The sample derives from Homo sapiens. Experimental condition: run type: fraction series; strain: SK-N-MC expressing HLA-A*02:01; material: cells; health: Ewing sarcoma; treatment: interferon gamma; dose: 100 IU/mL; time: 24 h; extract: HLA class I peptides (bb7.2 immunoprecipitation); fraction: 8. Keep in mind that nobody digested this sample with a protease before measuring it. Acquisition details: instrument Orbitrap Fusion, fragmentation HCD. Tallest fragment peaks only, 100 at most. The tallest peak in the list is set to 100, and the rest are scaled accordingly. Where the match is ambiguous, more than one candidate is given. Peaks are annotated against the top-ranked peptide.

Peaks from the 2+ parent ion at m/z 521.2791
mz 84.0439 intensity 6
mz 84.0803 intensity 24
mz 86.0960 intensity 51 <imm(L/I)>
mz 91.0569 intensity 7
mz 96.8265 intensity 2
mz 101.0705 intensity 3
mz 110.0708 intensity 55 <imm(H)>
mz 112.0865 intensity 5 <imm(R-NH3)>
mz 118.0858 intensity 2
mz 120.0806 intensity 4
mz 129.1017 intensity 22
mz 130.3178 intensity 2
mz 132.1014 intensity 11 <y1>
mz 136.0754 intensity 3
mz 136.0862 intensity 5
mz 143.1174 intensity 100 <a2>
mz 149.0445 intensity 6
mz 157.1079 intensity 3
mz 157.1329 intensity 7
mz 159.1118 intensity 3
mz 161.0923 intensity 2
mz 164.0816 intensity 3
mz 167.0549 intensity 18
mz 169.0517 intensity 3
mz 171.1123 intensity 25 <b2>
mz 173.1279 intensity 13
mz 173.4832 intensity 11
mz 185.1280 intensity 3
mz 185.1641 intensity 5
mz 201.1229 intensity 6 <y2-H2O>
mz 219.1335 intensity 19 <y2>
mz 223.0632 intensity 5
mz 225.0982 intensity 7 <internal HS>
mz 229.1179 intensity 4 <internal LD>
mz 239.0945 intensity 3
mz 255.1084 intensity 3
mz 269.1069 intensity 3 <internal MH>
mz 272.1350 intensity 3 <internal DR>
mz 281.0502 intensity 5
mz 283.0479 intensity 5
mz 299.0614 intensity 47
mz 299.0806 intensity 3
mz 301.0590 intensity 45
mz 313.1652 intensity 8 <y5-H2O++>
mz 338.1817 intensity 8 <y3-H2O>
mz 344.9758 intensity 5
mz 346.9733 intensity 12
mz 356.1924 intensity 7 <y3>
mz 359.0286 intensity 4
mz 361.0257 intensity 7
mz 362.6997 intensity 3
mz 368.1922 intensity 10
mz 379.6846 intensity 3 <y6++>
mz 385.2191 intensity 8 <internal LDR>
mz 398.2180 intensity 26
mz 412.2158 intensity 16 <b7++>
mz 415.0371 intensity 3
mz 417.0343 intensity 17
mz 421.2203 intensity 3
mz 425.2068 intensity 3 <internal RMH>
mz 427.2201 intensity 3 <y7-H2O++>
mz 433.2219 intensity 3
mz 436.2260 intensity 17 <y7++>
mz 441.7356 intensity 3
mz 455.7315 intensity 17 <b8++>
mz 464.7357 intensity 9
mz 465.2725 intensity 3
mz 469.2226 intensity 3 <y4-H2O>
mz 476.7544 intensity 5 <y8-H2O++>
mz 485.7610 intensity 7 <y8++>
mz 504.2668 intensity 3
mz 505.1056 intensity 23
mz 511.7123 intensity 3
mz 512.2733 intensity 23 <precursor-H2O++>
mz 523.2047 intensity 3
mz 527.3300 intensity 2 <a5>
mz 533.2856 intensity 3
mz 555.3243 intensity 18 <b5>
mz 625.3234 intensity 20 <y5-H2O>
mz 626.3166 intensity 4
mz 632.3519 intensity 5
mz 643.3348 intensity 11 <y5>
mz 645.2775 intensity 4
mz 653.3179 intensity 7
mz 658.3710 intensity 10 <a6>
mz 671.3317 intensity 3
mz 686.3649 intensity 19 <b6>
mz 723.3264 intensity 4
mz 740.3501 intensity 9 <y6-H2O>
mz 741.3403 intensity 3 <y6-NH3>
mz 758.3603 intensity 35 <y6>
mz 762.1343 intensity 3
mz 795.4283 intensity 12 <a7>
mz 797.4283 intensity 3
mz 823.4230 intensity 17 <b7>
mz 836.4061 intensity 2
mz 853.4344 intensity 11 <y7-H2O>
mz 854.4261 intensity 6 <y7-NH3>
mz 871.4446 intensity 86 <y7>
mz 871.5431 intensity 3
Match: AVLDRMHSL (secure, 99%)
Modified residues: none | Calculated monoisotopic mass: 1040.5437 Da | Precursor error: -0.1 ppm | Matched intensity: 60% | Backbone bonds with an ion: 8 of 8 | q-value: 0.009 | From protein: Coatomer subunit alpha (COPA, P53621)